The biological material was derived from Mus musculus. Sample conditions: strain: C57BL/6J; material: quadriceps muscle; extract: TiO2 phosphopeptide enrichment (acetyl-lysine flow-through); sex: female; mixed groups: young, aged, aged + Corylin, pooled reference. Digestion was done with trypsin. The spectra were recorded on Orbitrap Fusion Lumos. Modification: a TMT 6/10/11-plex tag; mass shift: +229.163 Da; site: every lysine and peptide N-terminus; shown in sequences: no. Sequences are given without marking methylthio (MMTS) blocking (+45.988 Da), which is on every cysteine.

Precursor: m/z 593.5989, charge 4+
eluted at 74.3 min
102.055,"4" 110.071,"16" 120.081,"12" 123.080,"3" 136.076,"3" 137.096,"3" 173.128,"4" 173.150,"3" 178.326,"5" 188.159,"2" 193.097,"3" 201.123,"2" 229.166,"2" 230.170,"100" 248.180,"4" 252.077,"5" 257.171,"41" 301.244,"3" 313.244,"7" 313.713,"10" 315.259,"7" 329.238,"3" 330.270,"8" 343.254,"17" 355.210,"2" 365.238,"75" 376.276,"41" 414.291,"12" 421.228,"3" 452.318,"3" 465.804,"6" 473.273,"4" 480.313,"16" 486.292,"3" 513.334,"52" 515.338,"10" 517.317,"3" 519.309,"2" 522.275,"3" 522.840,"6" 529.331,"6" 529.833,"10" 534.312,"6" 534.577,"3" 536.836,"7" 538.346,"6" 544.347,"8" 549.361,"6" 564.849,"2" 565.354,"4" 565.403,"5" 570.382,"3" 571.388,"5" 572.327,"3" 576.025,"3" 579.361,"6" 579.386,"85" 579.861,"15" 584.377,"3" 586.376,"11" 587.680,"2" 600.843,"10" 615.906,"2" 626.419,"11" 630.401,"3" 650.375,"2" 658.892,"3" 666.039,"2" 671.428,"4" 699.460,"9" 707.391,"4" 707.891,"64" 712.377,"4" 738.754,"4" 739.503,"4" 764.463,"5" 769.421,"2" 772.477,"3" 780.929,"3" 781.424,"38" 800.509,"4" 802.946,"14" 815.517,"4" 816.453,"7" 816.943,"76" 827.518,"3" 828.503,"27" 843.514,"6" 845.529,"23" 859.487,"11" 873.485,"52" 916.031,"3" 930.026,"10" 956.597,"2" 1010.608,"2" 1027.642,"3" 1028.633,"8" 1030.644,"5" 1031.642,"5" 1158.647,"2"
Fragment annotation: y1 +K at 376.276; y2 +H at 513.334; y2(2+) at 257.171; y3 +I at 626.419; y3(2+) at 313.713; y4 +L at 739.503; y11(3+) at 519.309; b1 +V at 329.238; b3 +TS at 517.317; b4 +I at 630.401; b9(2+) at 600.843; b10(2+) +V at 650.375; b11(2+) +D at 707.891; b12(2+) +F at 781.424; b13(2+) +A at 816.943; b14(2+) +L at 873.485; b15(2+) +I at 930.026; b16(3+) +H at 666.039; a1 at 301.244; int(SI-28) at 173.128; int(SI) at 201.123; Imm-H at 110.071; Imm-F at 120.081; tag ion at 230.170
Assignment: VTSIADRLN[Deamidated]VDFALIHK
Chance of being right: 95%
PTMs: deamidation on N9
Formula: C102[13C]8H181N25[15N]2O30
Cleavages seen: 12 of 16
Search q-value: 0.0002
Measured neutral mass: 2370.366 Da
Order taken from the database: T2-S3, A5-D6, R7-N9